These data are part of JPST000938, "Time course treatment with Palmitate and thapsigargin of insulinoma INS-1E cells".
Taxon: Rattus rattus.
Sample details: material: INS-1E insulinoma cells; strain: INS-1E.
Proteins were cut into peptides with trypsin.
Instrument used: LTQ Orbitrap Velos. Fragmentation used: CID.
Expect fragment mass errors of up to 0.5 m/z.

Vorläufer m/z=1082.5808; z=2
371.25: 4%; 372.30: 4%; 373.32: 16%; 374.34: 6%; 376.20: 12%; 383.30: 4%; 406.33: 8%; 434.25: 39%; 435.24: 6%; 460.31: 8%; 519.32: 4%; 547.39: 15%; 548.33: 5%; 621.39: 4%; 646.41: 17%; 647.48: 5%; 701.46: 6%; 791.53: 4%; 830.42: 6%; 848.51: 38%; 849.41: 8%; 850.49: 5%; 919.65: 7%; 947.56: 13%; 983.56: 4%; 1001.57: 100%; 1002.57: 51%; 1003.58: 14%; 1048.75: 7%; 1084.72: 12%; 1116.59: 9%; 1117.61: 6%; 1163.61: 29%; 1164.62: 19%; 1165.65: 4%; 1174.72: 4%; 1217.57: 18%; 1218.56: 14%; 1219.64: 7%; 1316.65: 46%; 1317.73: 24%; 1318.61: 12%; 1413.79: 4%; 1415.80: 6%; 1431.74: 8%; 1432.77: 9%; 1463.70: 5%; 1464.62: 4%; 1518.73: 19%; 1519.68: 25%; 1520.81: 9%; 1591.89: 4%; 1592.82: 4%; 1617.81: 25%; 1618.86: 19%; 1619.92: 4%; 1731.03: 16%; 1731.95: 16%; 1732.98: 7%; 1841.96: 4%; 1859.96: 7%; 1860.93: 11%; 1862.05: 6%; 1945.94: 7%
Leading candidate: [iTRAQ8plex]-EIVSDVTDGNEQLSVVR
Confidence: 0.90
Modified residues: an iTRAQ 8-plex tag on the N-terminus | Formula: C84[13C]7H154N25[15N]O34 | Calculated mass: 2163.1326 Da | Precursor mass error: +6.7 ppm | Bond coverage: 12 of 16 | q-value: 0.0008 | Measured neutral mass: 2163.147 Da | Order taken from the database: G9-E11, V15-R17
Peak labels:
373.32	y3
460.31	y4
701.46	y6
1001.57	y9
1116.59	y10
1217.57	y11
1316.65	y12
1431.74	y13
1518.73	y14
1617.81	y15
1731.03	y16
434.25	b1
547.39	b2
646.41	b3
848.51	b5
947.56	b6
1048.75	b7
1163.61	b8
1463.70	b11
1591.89	b12
983.56	y9-H2O
1413.79	y13-H2O
406.33	a1
519.32	a2
919.65	a6
435.24	b1 M+1
548.33	b2 M+1
647.48	b3 M+1
849.41	b5 M+1
1002.57	y9 M+1
1117.61	y10 M+1
1164.62	b8 M+1
1218.56	y11 M+1
1317.73	y12 M+1
1432.77	y13 M+1
1464.62	b11 M+1
1618.86	y15 M+1
1731.95	y16 M+1